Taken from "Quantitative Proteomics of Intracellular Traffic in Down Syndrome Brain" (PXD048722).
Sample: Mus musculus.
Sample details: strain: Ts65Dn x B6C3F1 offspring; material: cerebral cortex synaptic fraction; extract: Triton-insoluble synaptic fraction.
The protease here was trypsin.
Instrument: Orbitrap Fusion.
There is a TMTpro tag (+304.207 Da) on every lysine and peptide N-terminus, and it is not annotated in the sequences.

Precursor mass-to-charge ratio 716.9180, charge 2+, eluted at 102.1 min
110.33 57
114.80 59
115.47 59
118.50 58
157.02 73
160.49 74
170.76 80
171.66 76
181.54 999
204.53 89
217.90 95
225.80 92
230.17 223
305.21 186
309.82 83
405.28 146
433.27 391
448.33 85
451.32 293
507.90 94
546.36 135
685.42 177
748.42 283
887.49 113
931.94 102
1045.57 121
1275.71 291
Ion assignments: 305.21 is tag ion, 405.28 is a1, 433.27 is b1, 451.32 is y1, 546.36 is b2, 685.42 is y3, 748.42 is b4, 887.49 is y5
Call: QLSDSFK
Confidence in the match: good, 95%
Precursor mass error: -0.3 ppm
Share of listed intensity explained: 38%
Bonds covered: 4 of 6
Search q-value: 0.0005
Source protein: FACT complex subunit SSRP1 (Ssrp1, Q08943)
Location: 655-661
Species: Mus musculus
Observed mass: 1431.821 Da